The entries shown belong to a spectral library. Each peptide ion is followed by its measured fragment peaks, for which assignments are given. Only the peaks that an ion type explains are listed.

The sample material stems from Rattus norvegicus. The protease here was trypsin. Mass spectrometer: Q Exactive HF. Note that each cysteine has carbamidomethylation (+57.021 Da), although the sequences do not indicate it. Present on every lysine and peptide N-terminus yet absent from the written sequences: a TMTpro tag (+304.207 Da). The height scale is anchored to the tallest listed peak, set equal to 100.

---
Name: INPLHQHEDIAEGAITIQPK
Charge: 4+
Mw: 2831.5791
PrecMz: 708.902
Mz: [110.071, 187.144, 197.129, 215.139, 242.150, 258.108, 305.215, 325.187, 343.198, 418.299, 451.320, 532.342, 548.373, 629.394, 658.421, 659.404, 676.432, 714.484, 742.479, 789.515, 851.541, 879.536, 890.562, 1007.596, 1116.660, 1144.655, 1273.698, 1371.700, 1388.725, 1473.814, 1501.809, 1544.852, 1554.833, 1572.846, 1673.894, 1683.875, 1701.888, 1730.914, 1740.895, 1758.910, 1801.952, 1811.933, 1829.947, 1915.035, 1943.031, 2026.068, 2044.080]
rel: [2, 9, 4, 6, 3, 4, 3, 2, 2, 3, 18, 7, 92, 2, 12, 16, 7, 2, 7, 3, 2, 9, 2, 9, 3, 7, 10, 1, 61, 20, 54, 2, 3, 44, 4, 3, 35, 2, 7, 100, 13, 4, 76, 2, 6, 23, 7]
assignment: ["immonium H", "int. IT-28", "int. IT-18", "int. IT", "int. IQ", "int. AEG", "tag ion", "int. NPL", "int. TIQ", "b1", "y1", "b2", "y2", "b3", "y3-18", "y3-17", "y3", "a4", "b4", "y4", "a5", "b5", "y5", "b6", "a7", "b7", "b8", "b9-17", "b9", "a10", "b10", "a11", "b11-18", "b11", "a12", "b12-18", "b12", "a13", "b13-18", "b13", "a14", "b14-18", "b14", "a15", "b15", "b16-18", "b16"]
Match confidence: 99%

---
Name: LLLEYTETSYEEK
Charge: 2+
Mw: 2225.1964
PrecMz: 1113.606
Mz: [136.076, 305.214, 390.304, 418.299, 451.320, 503.388, 531.383, 580.363, 616.472, 644.467, 691.395, 709.406, 745.515, 773.509, 872.468, 908.578, 936.572, 941.490, 959.501, 1019.611, 1037.621, 1042.537, 1060.549, 1148.653, 1166.663, 1171.580, 1189.591, 1249.700, 1267.712, 1290.639, 1336.734, 1354.744, 1435.692, 1453.702, 1499.797, 1564.734, 1582.745, 1646.849, 1695.828, 1775.892, 1808.914]
rel: [4, 35, 28, 100, 52, 8, 88, 39, 8, 63, 5, 38, 10, 97, 31, 11, 46, 4, 44, 8, 26, 6, 45, 11, 35, 7, 28, 7, 27, 43, 16, 11, 5, 44, 15, 8, 32, 16, 26, 12, 21]
assignment: ["immonium Y", "tag ion", "a1", "b1", "y1", "a2", "b2", "y2", "a3", "b3", "y3-18", "y3", "a4", "b4", "y4", "a5", "b5", "y5-18", "y5", "b6-18", "b6", "y6-18", "y6", "b7-18", "b7", "y7-18", "y7", "b8-18", "b8", "y8", "b9-18", "b9", "y9-18", "y9", "b10-18", "y10-18", "y10", "b11", "y11", "b12", "y12"]
Match confidence: 99%

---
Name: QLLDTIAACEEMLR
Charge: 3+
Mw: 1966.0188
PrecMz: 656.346
Mz: [175.119, 189.087, 199.071, 217.082, 229.118, 232.075, 259.093, 271.177, 288.203, 290.081, 305.215, 342.203, 419.123, 419.244, 433.273, 546.358, 548.286, 631.446, 659.319, 659.441, 677.329, 774.468, 819.350, 820.333, 837.359, 847.522, 857.505, 875.516, 908.396, 970.590, 979.434, 988.601, 1059.638, 1092.518, 1193.565, 1308.593]
rel: [17, 3, 6, 5, 5, 3, 3, 4, 4, 4, 5, 3, 6, 10, 40, 70, 15, 3, 3, 35, 19, 65, 3, 3, 43, 5, 46, 64, 62, 5, 100, 5, 4, 12, 6, 7]
assignment: ["y1", "int. DT-28", "int. DT-18", "int. DT", "int. LD", "int. AC", "int. EE", "y2-17", "y2", "int. CE", "tag ion", "int. LLD", "int. CEE", "y3", "b1", "b2", "y4", "a3", "y5-18", "b3", "y5", "b4", "y6-18", "y6-17", "y6", "a5", "b5-18", "b5", "y7", "b6-18", "y8", "b6", "b7", "y9", "y10", "y11"]
Match confidence: 99%

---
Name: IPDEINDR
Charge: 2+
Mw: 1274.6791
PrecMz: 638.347
Mz: [112.087, 158.092, 175.119, 273.119, 305.214, 342.129, 387.163, 390.303, 418.298, 455.212, 517.271, 628.304, 630.378, 646.315, 684.283, 759.420, 841.368, 858.394, 872.506, 1275.685]
rel: [6, 7, 52, 4, 31, 7, 6, 21, 45, 7, 13, 4, 10, 46, 5, 17, 10, 57, 3, 100]
assignment: ["immonium R-17", "y1-17", "y1", "y2-17", "tag ion", "int. PDE", "y3-17", "a1", "b1", "int. PDEI", "y4", "y5-18", "b3", "y5", "int. PDEIND", "b4", "y7-17", "y7", "b5", "parent"]
Match confidence: 99%

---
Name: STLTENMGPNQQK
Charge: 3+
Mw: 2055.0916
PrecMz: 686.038
Mz: [155.082, 184.108, 212.103, 226.082, 231.098, 244.093, 269.125, 305.215, 340.162, 392.246, 397.183, 451.320, 475.284, 493.294, 561.370, 562.352, 578.382, 579.379, 588.365, 606.378, 689.417, 690.411, 707.429, 804.454, 808.474, 818.459, 821.481, 836.469, 901.507, 918.533, 922.517, 932.500, 933.487, 950.511, 958.528, 975.555, 1053.558, 1081.553, 1121.548, 1138.574]
rel: [7, 6, 21, 9, 6, 5, 8, 19, 13, 13, 8, 99, 5, 25, 10, 31, 11, 57, 8, 54, 38, 31, 67, 15, 8, 23, 19, 68, 26, 52, 14, 6, 5, 100, 20, 30, 11, 39, 26, 45]
assignment: ["int. GP", "int. PN-28", "int. PN", "int. EN-18", "int. TE", "int. EN", "int. GPN", "tag ion", "int. PNQ", "b1", "int. GPNQ", "y1", "b2-18", "b2", "y2-18", "y2-17", "a3", "y2", "b3-18", "b3", "b4-18", "y3-17", "b4", "y4-17", "a5", "b5-18", "y4", "b5", "y5-17", "y5", "a6", "b6-18", "b6-17", "b6", "y6-17", "y6", "a7", "b7", "b8-17", "b8"]
Match confidence: 99%

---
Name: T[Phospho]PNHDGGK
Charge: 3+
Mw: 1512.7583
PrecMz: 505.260
Mz: [110.071, 253.093, 305.214, 368.706, 451.319, 464.188, 508.342, 514.775, 548.336, 565.362, 599.347, 680.389, 697.324, 799.437, 817.448, 851.432, 1011.517]
rel: [100, 12, 16, 7, 9, 5, 10, 8, 9, 59, 30, 56, 11, 4, 23, 14, 10]
assignment: ["immonium H", "int. HD", "tag ion", "b4-98^2+", "y1", "int. PNHD", "y2", "y7^2+", "y3-17", "y3", "b3-98", "y4", "b3", "y5-18", "y5", "b5-98", "y7-17"]
Match confidence: 99%